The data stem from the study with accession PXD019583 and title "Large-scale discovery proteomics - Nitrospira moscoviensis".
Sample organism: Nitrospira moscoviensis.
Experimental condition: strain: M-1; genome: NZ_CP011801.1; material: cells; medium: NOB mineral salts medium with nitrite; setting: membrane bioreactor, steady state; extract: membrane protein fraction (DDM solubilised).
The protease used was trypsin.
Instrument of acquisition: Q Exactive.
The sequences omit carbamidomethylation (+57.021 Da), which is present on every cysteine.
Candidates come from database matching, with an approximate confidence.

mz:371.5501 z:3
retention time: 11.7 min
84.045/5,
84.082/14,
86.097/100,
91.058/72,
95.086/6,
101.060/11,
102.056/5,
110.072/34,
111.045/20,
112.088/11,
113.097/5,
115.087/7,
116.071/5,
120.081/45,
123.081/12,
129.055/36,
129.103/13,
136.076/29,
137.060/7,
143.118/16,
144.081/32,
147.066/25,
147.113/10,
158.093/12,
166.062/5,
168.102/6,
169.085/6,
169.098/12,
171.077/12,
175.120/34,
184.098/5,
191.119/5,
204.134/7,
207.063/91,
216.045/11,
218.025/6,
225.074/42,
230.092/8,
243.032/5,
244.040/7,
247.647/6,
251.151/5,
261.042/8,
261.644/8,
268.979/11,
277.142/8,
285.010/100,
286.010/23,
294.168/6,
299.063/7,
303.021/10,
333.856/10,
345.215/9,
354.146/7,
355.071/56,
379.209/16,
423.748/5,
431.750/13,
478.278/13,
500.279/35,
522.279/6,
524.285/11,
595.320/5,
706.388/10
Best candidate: LHRVEVGFR (high, 99%)
Modifications: none
Calculated mass: 1111.6251 Da
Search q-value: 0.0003
Species: Nitrospira moscoviensis
Precursor neutral mass: 1111.628 Da
Order taken from the database: V4-E5, G7-F8
Marked peaks: 175.120 y1; 379.209 y3; 478.278 y4; 706.388 y6; 431.750 y7 2+; 500.279 y8 2+; 333.856 y8 3+; 251.151 b2; 158.093 y1-NH3; 522.279 internal HRVE; 84.045 Imm-E-H2O; 86.097 Imm-L/I; 102.056 Imm-E; 110.072 Imm-H; 112.088 Imm-R-NH3; 120.081 Imm-F